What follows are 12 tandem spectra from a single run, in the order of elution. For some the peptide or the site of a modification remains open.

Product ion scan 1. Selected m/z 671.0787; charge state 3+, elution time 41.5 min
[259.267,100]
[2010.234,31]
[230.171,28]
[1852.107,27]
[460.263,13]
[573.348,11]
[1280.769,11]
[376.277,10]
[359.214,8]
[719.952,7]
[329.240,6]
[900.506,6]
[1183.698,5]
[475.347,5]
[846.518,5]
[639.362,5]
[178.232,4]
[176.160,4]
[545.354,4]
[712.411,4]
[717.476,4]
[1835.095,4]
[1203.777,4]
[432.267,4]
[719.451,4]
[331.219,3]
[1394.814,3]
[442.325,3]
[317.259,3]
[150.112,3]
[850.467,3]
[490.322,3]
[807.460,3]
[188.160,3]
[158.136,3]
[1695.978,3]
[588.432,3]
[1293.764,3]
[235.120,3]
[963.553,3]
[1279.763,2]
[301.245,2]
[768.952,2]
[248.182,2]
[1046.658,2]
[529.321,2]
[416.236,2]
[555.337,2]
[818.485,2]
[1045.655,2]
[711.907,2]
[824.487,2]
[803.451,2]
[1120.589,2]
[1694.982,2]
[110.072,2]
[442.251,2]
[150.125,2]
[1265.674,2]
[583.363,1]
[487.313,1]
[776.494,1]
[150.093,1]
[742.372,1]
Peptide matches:
1. (tmt)-ETLPHK(tmt)EEIVK(tmt) as its M+1 isotope, 0.99
Peak labels:
precursor+: 2010.234
intact tag: 230.171
b2+: 460.263
b3+: 573.348
y1+: 376.277
b1+: 359.214
y8++ isotope: 719.952
y2+: 475.347
y5+: 846.518
a3+: 545.354
b8++ isotope: 712.411
y4+: 717.476
y6+: 1203.777
a2+: 432.267
y8++: 719.451
a1+: 331.219
PHK(tmt)EE internal: 850.467
b5+: 807.460
y3+: 588.432
b7+: 1293.764
PHK(tmt)EEI internal: 963.553
b3-H2O+: 555.337
b8++: 711.907
imm H: 110.072
b2-H2O+: 442.251

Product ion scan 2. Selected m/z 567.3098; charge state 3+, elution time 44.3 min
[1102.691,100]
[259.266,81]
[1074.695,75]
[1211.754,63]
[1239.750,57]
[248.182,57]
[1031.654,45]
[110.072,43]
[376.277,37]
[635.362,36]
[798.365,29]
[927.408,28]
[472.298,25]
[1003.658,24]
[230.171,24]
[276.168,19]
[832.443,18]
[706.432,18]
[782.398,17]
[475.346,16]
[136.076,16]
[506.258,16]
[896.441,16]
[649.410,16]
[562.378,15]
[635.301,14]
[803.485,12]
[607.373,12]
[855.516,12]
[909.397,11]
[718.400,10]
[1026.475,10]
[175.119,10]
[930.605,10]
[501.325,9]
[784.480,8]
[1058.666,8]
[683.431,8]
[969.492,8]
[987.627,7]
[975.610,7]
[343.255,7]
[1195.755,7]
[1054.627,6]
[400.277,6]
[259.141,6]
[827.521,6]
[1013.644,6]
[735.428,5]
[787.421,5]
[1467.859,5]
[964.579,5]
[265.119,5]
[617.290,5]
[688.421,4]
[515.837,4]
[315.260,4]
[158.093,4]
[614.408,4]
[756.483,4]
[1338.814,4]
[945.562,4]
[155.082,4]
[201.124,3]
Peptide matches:
1. (tmt)-LEYM(ox)NPGSSVK(tmt) as its M+1 isotope, 0.99
Peak labels:
y1+: 376.277
b3+: 635.362
b2+: 472.298
intact tag: 230.171
b5-CH4SO+: 832.443
y5+: 706.432
b4+: 782.398
y2+: 475.346
imm Y: 136.076
b5+: 896.441
y4+: 649.410
y3+: 562.378
y6+: 803.485
a3+: 607.373
b4-CH4SO+: 718.400
b1+: 343.255
y5-H2O+: 688.421
a1+: 315.260

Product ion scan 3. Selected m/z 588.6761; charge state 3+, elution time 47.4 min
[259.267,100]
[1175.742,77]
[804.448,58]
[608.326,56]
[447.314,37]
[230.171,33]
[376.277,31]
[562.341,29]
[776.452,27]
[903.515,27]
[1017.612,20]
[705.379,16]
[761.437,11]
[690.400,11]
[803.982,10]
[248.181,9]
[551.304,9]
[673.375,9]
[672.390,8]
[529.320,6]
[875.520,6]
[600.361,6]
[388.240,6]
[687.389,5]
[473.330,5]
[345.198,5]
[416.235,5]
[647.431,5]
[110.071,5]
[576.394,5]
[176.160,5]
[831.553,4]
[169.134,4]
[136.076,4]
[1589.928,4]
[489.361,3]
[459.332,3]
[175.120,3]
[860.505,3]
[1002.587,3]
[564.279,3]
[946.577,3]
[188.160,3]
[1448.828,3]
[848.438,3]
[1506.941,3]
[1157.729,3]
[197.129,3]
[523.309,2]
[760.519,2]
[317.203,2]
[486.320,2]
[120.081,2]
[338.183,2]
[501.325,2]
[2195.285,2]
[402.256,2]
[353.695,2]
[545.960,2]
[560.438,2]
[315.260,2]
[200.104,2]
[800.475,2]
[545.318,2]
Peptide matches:
1. (tmt)-SAYGPVVVAQN(deam)AK(tmt) as its M+1 isotope, 0.90
Peak labels:
b6+: 804.448
b4+: 608.326
y2+: 447.314
intact tag: 230.171
y1+: 376.277
y3+: 562.341
a6+: 776.452
b7+: 903.515
b5+: 705.379
y5+: 761.437
y4+: 690.400
b3+: 551.304
y4-NH3+: 673.375
y4-H2O+: 672.390
a7+: 875.520
b2+: 388.240
PV-CO internal: 169.134
imm Y: 136.076
y6+: 860.505
b8+: 1002.587
PV internal: 197.129
a3+: 523.309
b1+: 317.203
AQ internal: 200.104
y3-NH3+: 545.318

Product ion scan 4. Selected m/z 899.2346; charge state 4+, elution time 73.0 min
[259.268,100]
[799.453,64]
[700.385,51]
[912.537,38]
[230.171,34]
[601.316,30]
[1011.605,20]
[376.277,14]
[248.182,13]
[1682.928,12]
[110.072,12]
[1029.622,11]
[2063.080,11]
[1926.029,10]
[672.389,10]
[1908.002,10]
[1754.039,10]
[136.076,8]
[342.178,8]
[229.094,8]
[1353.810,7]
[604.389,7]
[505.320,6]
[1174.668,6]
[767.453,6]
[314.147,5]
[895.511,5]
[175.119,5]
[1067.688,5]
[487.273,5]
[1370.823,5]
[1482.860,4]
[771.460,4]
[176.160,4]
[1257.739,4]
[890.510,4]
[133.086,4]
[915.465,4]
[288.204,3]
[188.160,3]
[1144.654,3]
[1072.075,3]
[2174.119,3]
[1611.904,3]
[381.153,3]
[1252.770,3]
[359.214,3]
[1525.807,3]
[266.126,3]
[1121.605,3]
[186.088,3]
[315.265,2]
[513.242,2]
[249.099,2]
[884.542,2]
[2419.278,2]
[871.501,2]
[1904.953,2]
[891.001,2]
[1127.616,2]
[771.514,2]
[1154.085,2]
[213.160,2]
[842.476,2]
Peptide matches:
1. (tmt)-EGANVVIVYLNEHQDAEETK(tmt)QYVEK(tmt) as its M+1 isotope, 0.80
2. (tmt)-EGANVVIVYLN(deam)EHQDAEETK(tmt)QYVEK(tmt), 0.20
Peak labels under the best match:
b6+: 799.453
b5+: 700.385
b7+: 912.537
intact tag: 230.171
b4+: 601.316
b8+: 1011.605
y1+: 376.277
y10+: 1682.928
imm H: 110.072
y13+: 2063.080
y12+: 1926.029
a5+: 672.389
y12-H2O+: 1908.002
imm Y: 136.076
GANV internal: 342.178
y7+: 1353.810
y3+: 604.389
y2+: 505.320
b9+: 1174.668
y4+: 767.453
y5+: 895.511
b3+: 487.273
y8+: 1482.860
a6+: 771.460
y14-H2O+: 2174.119
y9+: 1611.904
NEH internal: 381.153
y6+: 1252.770
b1+: 359.214
HQ internal: 266.126
AN internal: 186.088
a7+: 884.542
y16+: 2419.278
VI internal: 213.160

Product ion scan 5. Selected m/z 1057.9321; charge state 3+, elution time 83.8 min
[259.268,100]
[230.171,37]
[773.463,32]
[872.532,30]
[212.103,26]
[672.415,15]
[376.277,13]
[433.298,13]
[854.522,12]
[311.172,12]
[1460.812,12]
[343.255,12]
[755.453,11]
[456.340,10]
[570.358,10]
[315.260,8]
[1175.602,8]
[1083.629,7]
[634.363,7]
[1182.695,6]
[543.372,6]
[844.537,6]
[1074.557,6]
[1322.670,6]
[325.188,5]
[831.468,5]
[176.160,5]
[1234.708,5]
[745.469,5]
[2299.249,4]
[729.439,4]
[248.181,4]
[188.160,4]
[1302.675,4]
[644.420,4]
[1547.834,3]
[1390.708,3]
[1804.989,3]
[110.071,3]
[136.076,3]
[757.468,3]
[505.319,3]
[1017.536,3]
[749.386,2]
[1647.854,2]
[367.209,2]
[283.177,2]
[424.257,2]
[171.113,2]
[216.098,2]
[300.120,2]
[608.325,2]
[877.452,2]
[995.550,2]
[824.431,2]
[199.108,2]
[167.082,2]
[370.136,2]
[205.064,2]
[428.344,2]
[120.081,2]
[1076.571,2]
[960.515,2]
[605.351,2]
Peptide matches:
1. (tmt)-LLSETVPNVIAGSISPEK(tmt)QDEEK(tmt) as its M+1 isotope, 0.99
Peak labels:
intact tag: 230.171
b5+: 773.463
b6+: 872.532
b4+: 672.415
y1+: 376.277
b6-H2O+: 854.522
VPN internal: 311.172
y8+: 1460.812
b1+: 343.255
b5-H2O+: 755.453
b2+: 456.340
a1+: 315.260
b8+: 1083.629
y3+: 634.363
b9+: 1182.695
b3+: 543.372
a6+: 844.537
y6+: 1234.708
a5+: 745.469
y17+: 2299.249
a4+: 644.420
y9+: 1547.834
y12+: 1804.989
y2+: 505.319
y4+: 749.386
PNVI internal: 424.257
AGS internal: 216.098
y5+: 877.452
a2+: 428.344

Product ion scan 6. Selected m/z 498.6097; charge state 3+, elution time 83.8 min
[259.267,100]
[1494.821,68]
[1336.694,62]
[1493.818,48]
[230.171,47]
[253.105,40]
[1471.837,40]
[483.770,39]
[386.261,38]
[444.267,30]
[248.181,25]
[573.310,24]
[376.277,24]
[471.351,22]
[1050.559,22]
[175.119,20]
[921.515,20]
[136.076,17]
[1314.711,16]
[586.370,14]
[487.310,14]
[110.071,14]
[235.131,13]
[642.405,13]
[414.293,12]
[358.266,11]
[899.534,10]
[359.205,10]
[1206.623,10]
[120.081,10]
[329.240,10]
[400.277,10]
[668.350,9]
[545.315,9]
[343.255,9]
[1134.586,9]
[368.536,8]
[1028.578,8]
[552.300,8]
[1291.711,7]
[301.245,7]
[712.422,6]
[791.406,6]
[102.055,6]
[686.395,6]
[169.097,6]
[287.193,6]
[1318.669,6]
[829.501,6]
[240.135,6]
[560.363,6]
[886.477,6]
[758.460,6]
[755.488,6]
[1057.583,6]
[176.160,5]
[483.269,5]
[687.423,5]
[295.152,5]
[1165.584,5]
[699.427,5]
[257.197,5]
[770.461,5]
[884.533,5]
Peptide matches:
1. (tmt)-VDELAEALNLR, carrying a sodium ion in place of a proton (+21.982 Da) at an undetermined site, 0.90
Peak labels:
precursor+ isotope: 1494.821
precursor+: 1493.818
intact tag: 230.171
b2+: 444.267
b3+: 573.310
y9+: 1050.559
y1+: 175.119
y8+: 921.515
y5+: 586.370
b9+: 1206.623
b1+: 329.240
a3+: 545.315
a1+: 301.245
y7-NH3+: 791.406
imm E: 102.055
b4+: 686.395
y10+: 1165.584

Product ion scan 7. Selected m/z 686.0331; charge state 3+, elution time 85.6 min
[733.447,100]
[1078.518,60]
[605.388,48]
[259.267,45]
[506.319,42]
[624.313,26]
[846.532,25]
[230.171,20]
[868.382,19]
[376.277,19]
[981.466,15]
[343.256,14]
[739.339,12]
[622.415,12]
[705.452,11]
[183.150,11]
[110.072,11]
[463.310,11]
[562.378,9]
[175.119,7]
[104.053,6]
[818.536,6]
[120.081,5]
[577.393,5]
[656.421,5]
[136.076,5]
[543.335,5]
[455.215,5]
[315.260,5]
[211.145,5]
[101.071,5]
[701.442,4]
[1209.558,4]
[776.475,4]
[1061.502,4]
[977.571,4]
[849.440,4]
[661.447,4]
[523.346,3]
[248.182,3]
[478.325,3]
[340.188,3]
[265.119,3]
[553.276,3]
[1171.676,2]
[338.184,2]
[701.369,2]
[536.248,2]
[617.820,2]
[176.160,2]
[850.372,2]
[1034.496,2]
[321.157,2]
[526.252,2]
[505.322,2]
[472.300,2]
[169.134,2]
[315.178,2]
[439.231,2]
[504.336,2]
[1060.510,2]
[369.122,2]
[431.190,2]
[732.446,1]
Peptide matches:
1. (tmt)-LYVQIMPLEDANTYR as its M+1 isotope, 0.99
Peak labels:
b4+: 733.447
y9+: 1078.518
b3+: 605.388
b2+: 506.319
y5+: 624.313
b5+: 846.532
intact tag: 230.171
y7+: 868.382
y8+: 981.466
b1+: 343.256
y6+: 739.339
a4+: 705.452
PL-CO internal: 183.150
y1+: 175.119
imm M: 104.053
a5+: 818.536
a3+: 577.393
imm Y: 136.076
PLED internal: 455.215
a1+: 315.260
PL internal: 211.145
imm Q: 101.071
y10+: 1209.558
y9-NH3+: 1061.502
b6+: 977.571
a2+: 478.325
PLE internal: 340.188
TY internal: 265.119
y4+: 553.276
y2+: 338.184
y4-NH3+: 536.248
y7-H2O+: 850.372
y2-NH3+: 321.157
PLEDA internal: 526.252
y3+: 439.231
y9-H2O+: 1060.510

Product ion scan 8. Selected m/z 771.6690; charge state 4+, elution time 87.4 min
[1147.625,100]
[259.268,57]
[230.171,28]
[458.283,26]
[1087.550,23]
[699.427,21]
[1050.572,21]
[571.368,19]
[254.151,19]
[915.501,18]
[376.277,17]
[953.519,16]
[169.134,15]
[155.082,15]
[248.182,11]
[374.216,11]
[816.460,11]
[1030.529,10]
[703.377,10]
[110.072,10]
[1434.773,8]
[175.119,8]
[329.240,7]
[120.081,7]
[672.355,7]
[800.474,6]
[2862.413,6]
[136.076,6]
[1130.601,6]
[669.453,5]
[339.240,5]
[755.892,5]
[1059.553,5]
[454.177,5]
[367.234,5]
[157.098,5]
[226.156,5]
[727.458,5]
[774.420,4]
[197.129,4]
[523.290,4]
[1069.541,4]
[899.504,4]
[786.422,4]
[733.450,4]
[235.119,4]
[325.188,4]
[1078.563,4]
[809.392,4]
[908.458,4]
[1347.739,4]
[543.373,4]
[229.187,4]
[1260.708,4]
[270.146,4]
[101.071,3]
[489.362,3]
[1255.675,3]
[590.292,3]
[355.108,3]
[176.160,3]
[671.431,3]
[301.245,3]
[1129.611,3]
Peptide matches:
1. (tmt)-VEIQTDN(deam)GPVPGVISSIPPHLLTDAQR, 0.90
Peak labels:
y10+: 1147.625
intact tag: 230.171
b2+: 458.283
b8+: 1087.550
b4+: 699.427
y9+: 1050.572
b3+: 571.368
GPV internal: 254.151
b6+: 915.501
y8+: 953.519
PV-CO internal: 169.134
GP internal: 155.082
y3+: 374.216
y7+: 816.460
b7+: 1030.529
y6+: 703.377
imm H: 110.072
y13+: 1434.773
y1+: 175.119
b1+: 329.240
b5+: 800.474
y10-NH3+: 1130.601
a8+: 1059.553
PGVI internal: 367.234
GV internal: 157.098
PV internal: 197.129
b8-H2O+: 1069.541
PH internal: 235.119
y12+: 1347.739
a3+: 543.373
y11+: 1260.708
imm Q: 101.071
y5+: 590.292
a4+: 671.431
a1+: 301.245
y10-H2O+: 1129.611

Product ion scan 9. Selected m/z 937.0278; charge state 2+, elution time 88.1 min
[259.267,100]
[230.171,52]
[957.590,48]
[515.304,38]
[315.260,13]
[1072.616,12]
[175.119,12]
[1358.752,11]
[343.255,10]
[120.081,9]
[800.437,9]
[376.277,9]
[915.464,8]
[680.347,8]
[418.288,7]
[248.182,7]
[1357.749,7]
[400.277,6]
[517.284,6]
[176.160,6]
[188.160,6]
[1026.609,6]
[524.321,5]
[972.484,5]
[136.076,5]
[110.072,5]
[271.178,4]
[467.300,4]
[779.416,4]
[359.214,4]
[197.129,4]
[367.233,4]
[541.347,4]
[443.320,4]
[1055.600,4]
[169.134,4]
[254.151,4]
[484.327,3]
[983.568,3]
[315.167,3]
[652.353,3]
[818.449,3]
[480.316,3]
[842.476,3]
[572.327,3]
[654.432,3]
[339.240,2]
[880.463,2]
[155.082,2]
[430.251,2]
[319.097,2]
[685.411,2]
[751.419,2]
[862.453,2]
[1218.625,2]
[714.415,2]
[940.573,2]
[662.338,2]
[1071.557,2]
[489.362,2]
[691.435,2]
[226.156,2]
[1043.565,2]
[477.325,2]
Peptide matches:
1. (tmt)-IGN(deam)GLDDGVFLGPVIR as its M+1 isotope, 0.90
Peak labels:
intact tag: 230.171
y9+: 957.590
b3+: 515.304
a1+: 315.260
y10+: 1072.616
y1+: 175.119
y13+ isotope: 1358.752
b1+: 343.255
imm F: 120.081
b6+: 800.437
b7+: 915.464
y13+: 1357.749
b2+: 400.277
y5-NH3+: 524.321
b8+: 972.484
y2-NH3+: 271.178
y4-NH3+: 467.300
PV internal: 197.129
LGPV internal: 367.233
y5+: 541.347
y10-NH3+: 1055.600
PV-CO internal: 169.134
GPV internal: 254.151
y4+: 484.327
b4+: 572.327
y6+: 654.432
GP internal: 155.082
b5+: 685.411
b10+: 1218.625
y9-NH3+: 940.573
b9+: 1071.557
a9+: 1043.565

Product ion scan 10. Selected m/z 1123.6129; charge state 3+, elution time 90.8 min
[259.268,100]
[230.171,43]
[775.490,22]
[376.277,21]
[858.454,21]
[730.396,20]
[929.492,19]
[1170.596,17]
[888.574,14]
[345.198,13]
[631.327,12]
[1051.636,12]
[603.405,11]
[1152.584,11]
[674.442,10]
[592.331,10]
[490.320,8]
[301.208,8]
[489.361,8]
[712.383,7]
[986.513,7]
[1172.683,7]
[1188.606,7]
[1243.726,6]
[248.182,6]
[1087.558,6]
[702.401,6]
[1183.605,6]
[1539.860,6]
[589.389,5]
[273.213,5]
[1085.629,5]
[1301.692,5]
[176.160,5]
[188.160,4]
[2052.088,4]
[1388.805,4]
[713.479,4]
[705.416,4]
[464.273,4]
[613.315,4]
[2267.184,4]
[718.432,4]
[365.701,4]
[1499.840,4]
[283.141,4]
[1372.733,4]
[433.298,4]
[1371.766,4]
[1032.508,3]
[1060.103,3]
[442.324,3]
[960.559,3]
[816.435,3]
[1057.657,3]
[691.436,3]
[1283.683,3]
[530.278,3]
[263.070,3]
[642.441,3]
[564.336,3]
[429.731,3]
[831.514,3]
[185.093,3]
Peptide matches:
1. (tmt)-AYQISQFDK(tmt)PIGEN(deam)GWIEIEVGGK(tmt) as its M+2 isotope, 0.85
Peak labels:
intact tag: 230.171
y1+: 376.277
b3+: 592.331
y3+: 490.320
b1+: 301.208
b9+: 1539.860
y4+: 589.389
a1+: 273.213
b4+: 705.416
b2+: 464.273
y5+: 718.432
y2+: 433.298
y7+: 960.559
a3+: 564.336
y6+: 831.514

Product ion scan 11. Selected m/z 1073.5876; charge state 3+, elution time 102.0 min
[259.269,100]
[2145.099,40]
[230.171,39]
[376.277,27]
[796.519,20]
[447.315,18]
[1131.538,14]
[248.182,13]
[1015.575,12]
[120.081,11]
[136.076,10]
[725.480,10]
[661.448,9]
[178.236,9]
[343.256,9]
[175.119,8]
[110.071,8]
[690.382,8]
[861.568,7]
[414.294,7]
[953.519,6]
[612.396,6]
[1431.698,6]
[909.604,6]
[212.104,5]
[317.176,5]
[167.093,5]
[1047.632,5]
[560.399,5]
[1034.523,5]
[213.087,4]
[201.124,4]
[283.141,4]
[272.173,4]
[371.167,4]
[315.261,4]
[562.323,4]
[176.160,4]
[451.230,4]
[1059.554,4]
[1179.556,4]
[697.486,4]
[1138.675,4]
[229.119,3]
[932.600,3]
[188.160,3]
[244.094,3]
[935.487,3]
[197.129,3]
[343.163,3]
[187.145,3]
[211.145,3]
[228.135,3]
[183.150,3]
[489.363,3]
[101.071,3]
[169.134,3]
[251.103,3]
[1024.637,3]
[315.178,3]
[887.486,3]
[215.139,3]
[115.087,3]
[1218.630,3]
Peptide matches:
1. (tmt)-IAPTIALN(deam)NLNADYQDTIDASLTIAK(tmt), 0.90
2. (tmt)-IAPTIALNN(deam)LNADYQDTIDASLTIAK(tmt), 0.05
Peak labels under the best match:
intact tag: 230.171
y1+: 376.277
b6+: 796.519
y2+: 447.315
imm Y: 136.076
b5+: 725.480
y4+: 661.448
b1+: 343.256
y6+: 861.568
b2+: 414.294
b4+: 612.396
b7+: 909.604
y8+: 1047.632
y3+: 560.399
a1+: 315.261
a5+: 697.486
b9+: 1138.675
y7+: 932.600
LN(deam)N internal: 343.163
imm Q: 101.071
b8+: 1024.637

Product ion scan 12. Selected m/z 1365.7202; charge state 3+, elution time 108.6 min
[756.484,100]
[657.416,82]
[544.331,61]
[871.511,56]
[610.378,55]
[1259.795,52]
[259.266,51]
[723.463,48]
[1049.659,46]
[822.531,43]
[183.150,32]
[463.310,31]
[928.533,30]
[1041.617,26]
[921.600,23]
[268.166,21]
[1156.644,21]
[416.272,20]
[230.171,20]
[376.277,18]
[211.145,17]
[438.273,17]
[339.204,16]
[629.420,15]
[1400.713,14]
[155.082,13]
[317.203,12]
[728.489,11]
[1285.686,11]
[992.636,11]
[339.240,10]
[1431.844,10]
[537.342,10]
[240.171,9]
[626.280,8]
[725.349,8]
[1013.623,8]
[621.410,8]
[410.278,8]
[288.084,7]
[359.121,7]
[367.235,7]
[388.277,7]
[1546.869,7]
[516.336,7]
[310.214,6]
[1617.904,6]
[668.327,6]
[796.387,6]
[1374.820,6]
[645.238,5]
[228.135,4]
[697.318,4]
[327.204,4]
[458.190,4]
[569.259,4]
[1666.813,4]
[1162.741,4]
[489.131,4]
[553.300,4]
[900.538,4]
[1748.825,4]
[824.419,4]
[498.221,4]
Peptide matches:
1. (tmt)-SVQLVN(deam)GIDEDM(ox)NSYTVGPIVAN(deam)GDPIGAVVIFSK(tmt), 0.95
Peak labels:
b5+: 756.484
b4+: 657.416
b3+: 544.331
b6+: 871.511
y3+: 610.378
y10+: 1259.795
y4+: 723.463
y8+: 1049.659
y5+: 822.531
PI-CO internal: 183.150
y2+: 463.310
b7+: 928.533
b8+: 1041.617
y6+: 921.600
GPI internal: 268.166
b9+: 1156.644
b2+: 416.272
intact tag: 230.171
y1+: 376.277
PI internal: 211.145
PIGAV internal: 438.273
PIGA internal: 339.204
a4+: 629.420
b11+: 1400.713
GP internal: 155.082
b1+: 317.203
a5+: 728.489
b10+: 1285.686
y7+: 992.636
y12+: 1431.844
PIGAVV internal: 537.342
a8+: 1013.623
N(deam)GD internal: 288.084
AN(deam)GD internal: 359.121
VGPI internal: 367.235
a2+: 388.277
y13+: 1546.869
a3+: 516.336
PIV internal: 310.214
y14+: 1617.904
y11+: 1374.820
VQ internal: 228.135
GAVV internal: 327.204
y9+: 1162.741
PIVAN(deam)G internal: 553.300
a7+: 900.538
b14+: 1748.825

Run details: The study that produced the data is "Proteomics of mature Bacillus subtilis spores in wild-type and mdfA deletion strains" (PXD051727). Sample origin: Bacillus subtilis PY79. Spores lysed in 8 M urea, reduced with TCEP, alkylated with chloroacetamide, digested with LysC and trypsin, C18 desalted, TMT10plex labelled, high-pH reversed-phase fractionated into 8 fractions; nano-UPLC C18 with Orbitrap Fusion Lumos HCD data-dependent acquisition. The sample: strain: PY79; material: mature spores; extract: high pH reversed-phase peptide fraction; fraction: 4. For digestion, trypsin was used.